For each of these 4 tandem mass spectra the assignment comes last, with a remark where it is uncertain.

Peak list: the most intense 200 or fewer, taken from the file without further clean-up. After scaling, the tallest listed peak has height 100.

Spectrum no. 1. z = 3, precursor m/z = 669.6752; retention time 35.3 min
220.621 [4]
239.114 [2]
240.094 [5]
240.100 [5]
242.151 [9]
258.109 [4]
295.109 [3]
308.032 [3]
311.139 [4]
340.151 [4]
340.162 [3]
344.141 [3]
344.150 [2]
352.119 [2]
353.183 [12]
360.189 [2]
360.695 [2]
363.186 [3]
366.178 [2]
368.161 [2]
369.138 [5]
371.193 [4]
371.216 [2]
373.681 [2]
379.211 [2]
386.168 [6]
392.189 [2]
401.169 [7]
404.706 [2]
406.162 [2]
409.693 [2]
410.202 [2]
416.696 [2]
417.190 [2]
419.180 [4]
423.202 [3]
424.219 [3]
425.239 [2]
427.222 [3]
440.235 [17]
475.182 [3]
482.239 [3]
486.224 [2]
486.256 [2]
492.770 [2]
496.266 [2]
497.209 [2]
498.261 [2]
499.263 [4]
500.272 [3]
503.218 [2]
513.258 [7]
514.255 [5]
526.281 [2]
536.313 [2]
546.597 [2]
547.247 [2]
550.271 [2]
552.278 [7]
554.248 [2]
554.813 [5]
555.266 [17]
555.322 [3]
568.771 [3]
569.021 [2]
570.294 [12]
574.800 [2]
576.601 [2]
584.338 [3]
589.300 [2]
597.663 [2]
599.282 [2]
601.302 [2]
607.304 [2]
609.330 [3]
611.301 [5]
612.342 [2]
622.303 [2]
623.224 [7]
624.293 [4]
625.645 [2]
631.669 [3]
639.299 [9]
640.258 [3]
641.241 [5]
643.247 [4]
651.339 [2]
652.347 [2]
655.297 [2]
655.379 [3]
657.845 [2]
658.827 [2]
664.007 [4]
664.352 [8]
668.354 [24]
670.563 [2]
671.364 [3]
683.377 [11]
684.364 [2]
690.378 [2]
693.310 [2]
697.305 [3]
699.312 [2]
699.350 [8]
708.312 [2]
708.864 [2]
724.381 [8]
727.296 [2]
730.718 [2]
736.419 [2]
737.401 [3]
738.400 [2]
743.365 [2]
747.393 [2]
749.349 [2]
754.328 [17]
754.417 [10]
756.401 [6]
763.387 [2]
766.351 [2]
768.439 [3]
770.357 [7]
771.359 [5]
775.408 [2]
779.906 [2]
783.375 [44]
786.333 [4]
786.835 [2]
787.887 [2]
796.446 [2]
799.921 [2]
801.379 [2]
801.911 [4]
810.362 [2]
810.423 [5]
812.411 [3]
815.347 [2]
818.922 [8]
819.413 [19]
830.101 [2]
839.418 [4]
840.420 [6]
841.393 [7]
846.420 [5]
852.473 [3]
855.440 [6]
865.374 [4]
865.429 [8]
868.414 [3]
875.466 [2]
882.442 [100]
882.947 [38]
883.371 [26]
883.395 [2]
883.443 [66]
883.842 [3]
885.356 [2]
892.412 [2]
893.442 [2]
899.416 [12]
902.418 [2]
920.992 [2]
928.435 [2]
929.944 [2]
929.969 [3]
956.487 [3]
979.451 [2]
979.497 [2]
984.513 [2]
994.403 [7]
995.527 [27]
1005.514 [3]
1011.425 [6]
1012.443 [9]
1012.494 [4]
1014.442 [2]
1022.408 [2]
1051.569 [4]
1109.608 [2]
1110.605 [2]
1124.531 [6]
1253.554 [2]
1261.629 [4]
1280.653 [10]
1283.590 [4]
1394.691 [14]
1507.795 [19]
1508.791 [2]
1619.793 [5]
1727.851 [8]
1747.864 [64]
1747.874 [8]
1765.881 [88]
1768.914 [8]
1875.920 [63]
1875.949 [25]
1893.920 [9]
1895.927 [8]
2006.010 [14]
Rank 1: LQQELDD(cam)LLVDLDHQR, medium; LQQE(cam)LDDLLVDLDHQR, very low; LQQELD(cam)DLLVDLDHQR, very low
Protein: Myosin-9 (Myh9, Q8VDD5); Species: Mus musculus
Peak assignments under the best match:
440.235	y3
220.621	y3^2+
555.266	y4
783.375	y6
392.189	y6^2+
882.442	y7
995.527	y8
498.261	y8^2+
554.813	y9^2+
1280.653	y10
819.413	y13^2+
1765.881	y14
589.300	y14^3+
1893.920	y15
242.151	b2
612.342	b5
899.416	b7
1012.494	b8
423.202	y3-NH3
766.351	y6-NH3
865.429	y7-NH3
1619.793	y13-H2O
1747.864	y14-H2O
1875.920	y15-H2O
353.183	b3-NH3
584.338	a5
664.007	precursor-NH3^3+
240.100	int. QE-H2O
258.109	int. QE
366.178	int. LDH
371.193	int. QEL
386.168	int. QQE
401.169	int. LDD(cam)

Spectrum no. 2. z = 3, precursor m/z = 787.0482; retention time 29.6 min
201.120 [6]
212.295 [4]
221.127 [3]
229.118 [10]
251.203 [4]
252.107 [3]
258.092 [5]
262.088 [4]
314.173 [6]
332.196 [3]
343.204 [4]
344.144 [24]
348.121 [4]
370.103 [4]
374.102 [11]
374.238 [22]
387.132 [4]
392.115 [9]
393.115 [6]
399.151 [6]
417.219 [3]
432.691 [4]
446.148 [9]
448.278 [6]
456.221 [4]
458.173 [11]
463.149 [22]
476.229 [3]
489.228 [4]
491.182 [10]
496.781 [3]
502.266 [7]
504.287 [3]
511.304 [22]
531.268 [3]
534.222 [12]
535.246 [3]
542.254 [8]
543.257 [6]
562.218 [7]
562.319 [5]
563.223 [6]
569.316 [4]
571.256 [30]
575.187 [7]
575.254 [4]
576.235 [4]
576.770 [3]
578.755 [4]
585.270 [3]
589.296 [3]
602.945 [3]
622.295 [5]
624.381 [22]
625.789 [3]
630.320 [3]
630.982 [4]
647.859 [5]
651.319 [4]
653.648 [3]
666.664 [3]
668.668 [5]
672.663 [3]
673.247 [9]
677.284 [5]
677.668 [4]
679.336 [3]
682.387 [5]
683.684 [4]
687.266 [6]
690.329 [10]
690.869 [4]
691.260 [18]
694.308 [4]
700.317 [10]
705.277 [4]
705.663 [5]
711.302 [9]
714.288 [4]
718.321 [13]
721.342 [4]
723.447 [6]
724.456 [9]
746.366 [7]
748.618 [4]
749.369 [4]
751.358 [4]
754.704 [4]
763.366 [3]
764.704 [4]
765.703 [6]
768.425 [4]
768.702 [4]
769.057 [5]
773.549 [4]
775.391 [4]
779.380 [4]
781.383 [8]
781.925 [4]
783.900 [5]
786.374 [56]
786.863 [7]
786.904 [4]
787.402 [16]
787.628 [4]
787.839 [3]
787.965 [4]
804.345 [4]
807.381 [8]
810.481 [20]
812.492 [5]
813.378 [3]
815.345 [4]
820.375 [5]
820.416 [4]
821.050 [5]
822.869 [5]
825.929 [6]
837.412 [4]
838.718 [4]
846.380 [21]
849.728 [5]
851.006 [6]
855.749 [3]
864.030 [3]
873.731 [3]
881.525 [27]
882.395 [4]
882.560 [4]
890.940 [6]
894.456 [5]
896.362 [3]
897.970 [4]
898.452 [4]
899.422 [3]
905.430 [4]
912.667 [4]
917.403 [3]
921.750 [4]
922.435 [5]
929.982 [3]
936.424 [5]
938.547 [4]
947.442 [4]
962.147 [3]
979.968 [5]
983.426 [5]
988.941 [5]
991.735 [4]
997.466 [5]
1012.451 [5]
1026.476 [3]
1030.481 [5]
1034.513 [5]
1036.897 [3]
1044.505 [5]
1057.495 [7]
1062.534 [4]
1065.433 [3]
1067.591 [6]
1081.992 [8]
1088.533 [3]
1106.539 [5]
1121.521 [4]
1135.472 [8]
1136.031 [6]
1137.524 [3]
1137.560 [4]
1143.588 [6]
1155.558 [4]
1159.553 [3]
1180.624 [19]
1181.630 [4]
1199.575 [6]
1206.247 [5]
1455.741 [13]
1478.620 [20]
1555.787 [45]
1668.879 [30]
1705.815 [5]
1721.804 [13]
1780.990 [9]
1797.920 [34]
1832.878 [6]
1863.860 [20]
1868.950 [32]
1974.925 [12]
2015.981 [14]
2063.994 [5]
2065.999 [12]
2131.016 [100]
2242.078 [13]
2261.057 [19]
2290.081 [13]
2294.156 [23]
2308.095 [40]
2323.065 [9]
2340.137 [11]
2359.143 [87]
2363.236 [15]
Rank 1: VEDM(ox)AELTC(cam)LNE(cam)ASVLHNLK, fairly high
Peak assignments:
374.238	y3
511.304	y4
624.381	y5
723.447	y6
810.481	y7
881.525	y8
1067.591	y9
647.859	y11^2+
1555.787	y13
1668.879	y14
1797.920	y15
1868.950	y16
2015.981	y17
672.663	y17^3+
2131.016	y18
229.118	b2
344.144	b3
491.182	b4
562.218	b5
691.260	b6
804.345	b7
1065.433	b9
1478.620	b12
825.929	y14-H2O^2+
890.940	y15-NH3^2+
1057.495	y18-NH3^2+
2242.078	y19-H2O
1121.521	y19-H2O^2+
673.247	b6-H2O
201.120	a2
534.222	a5
781.383	precursor-NH3^3+
252.107	int. HN
262.088	int. TC(cam)
314.173	int. AEL
348.121	int. M(ox)AE
374.102	int. EDM(ox)-H2O
392.115	int. EDM(ox)
463.149	int. EDM(ox)A

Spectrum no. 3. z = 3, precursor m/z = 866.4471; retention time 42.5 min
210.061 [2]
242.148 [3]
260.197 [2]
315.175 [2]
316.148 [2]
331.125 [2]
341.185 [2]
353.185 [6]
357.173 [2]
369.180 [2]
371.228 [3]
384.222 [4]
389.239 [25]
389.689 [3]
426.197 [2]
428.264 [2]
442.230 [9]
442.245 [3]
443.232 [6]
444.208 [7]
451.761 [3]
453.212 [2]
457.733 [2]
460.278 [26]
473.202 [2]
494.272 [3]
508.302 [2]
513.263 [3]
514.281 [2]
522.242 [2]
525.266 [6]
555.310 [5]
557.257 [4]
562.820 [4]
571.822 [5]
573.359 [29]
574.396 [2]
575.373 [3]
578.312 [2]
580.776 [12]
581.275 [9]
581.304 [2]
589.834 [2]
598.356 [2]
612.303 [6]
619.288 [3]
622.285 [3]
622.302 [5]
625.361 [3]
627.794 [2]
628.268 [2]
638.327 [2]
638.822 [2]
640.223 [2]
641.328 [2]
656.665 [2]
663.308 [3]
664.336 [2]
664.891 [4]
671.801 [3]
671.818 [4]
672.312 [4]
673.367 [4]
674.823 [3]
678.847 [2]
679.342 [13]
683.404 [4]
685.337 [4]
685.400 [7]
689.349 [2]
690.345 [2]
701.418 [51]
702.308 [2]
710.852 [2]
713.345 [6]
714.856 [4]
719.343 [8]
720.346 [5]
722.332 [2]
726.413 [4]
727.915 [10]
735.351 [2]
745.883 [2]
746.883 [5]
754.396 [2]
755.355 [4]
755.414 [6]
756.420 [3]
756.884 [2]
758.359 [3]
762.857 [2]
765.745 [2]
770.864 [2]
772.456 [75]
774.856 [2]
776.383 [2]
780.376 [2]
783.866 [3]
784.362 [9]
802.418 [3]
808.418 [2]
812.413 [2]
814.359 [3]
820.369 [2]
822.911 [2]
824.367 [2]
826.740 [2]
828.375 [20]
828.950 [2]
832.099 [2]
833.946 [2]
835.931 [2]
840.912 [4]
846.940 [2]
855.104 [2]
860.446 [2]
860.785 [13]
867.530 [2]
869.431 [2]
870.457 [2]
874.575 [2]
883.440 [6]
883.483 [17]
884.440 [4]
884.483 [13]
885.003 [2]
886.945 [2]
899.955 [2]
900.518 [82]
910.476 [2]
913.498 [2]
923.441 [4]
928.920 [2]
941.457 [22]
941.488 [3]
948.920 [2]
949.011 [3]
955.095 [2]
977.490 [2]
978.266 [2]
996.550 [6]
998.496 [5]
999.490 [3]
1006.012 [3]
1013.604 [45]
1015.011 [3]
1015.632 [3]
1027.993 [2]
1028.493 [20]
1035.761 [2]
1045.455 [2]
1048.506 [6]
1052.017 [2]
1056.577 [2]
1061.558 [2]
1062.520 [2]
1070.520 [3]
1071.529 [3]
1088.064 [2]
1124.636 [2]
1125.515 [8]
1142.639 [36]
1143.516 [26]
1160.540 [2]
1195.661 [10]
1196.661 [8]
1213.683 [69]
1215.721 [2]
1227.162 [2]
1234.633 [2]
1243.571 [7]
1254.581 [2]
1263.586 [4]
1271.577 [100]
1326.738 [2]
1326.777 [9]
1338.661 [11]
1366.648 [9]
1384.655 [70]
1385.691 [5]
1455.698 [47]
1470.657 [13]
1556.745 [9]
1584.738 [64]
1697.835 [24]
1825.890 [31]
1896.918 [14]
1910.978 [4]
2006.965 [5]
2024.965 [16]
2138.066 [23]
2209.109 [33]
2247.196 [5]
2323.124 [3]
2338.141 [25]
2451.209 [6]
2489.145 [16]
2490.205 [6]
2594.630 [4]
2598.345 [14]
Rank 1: KLEGD(-h2o)STDLSDQIAELQAQIAELK, low; KLE(-h2o)GDSTDLSDQIAELQAQIAELK, very low; KLEGDS(-h2o)TDLSDQIAELQAQIAELK, very low; KLEGDST(-h2o)DLSDQIAELQAQIAELK, very low
Protein: Myosin-9 (Myh9, Q8VDD5); Species: Mus musculus
Peak assignments under the best match:
260.197	y2
389.239	y3
460.278	y4
573.359	y5
701.418	y6
772.456	y7
900.518	y8
1013.604	y9
1142.639	y10
571.822	y10^2+
1213.683	y11
1326.777	y12
727.915	y13^2+
828.950	y15^2+
371.228	b3
525.266	b5
612.303	b6
713.345	b7
357.173	b7^2+
828.375	b8
941.457	b9
1028.493	b10
1143.516	b11
1271.577	b12
1384.655	b13
1455.698	b14
1584.738	b15
1697.835	b16
1825.890	b17
1896.918	b18
2024.965	b19
2138.066	b20
2209.109	b21
2338.141	b22
2451.209	b23
683.404	y6-H2O
883.483	y8-NH3
442.245	y8-NH3^2+
1124.636	y10-H2O
562.820	y10-H2O^2+
1195.661	y11-H2O
923.441	b9-H2O
1125.515	b11-H2O
1366.648	b13-H2O
719.343	b14-H2O^2+
783.866	b15-H2O^2+
784.362	b15-NH3^2+
840.912	b16-NH3^2+
2006.965	b19-H2O
1556.745	a15
860.446	precursor-H2O^3+
860.785	precursor-NH3^3+
242.148	int. QI
316.148	int. DLS
331.125	int. SDQ
384.222	int. AQIA
442.230	int. QIAE
444.208	int. LSDQ
443.232	int. QIAE isotope
884.483	y8-NH3 isotope
1196.661	y11-H2O isotope

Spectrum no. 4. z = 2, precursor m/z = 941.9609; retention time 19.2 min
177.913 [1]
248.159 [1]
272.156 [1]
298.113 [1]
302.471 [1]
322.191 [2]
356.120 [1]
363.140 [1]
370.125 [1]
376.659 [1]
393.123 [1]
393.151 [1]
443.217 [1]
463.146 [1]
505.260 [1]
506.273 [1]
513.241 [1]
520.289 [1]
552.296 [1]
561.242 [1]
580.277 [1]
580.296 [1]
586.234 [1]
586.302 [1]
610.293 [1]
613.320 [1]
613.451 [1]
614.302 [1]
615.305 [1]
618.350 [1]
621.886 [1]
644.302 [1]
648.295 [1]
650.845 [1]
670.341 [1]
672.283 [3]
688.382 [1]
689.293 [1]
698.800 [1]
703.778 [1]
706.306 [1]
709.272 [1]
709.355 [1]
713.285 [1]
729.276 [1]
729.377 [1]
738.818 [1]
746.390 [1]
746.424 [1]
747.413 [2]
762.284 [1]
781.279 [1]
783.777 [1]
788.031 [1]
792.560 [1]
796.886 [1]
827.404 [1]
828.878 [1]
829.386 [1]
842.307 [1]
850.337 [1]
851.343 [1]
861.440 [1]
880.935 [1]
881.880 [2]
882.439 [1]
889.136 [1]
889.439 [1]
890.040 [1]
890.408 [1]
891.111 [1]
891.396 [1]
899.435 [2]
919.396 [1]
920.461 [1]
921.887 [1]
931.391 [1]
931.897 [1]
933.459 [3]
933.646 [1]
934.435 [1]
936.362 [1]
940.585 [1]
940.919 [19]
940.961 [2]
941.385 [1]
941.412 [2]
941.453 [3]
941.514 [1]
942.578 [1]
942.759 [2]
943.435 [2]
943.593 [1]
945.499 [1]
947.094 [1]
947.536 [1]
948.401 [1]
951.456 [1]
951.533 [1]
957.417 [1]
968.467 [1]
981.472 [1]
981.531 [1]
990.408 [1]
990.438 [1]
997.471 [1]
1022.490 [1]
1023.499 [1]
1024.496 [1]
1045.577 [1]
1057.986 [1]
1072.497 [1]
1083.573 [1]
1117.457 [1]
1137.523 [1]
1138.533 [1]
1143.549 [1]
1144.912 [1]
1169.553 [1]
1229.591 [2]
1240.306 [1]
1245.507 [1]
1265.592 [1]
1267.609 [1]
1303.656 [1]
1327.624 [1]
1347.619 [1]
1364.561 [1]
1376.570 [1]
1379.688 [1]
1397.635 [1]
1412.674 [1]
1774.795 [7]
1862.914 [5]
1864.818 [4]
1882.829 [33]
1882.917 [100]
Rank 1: (cam)-HSQAVEELADQLEQTK, very low; H(cam)SQAVEELADQLEQTK, very low
Peak assignments under the best match:
248.159	y2
505.260	y4
618.350	y5
746.390	y6
861.440	y7
1303.656	y11
580.277	b5
951.456	b8
1022.490	b9
1137.523	b10
1265.592	b11
729.377	y6-NH3
393.151	b3-NH3
934.435	b8-NH3
933.459	precursor-NH3^2+
1882.917	precursor

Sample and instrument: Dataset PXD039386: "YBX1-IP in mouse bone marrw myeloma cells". The sample comes from Mus musculus. Experimental condition: material: bone marrow myeloma cells; treatment: immunoprecipitation with anti-YBX1 antibody; extract: YBX1 immunoprecipitate, in-gel trypsin digest. Protein cleavage by trypsin. MS instrument: Q Exactive HF | fragmentation: CID.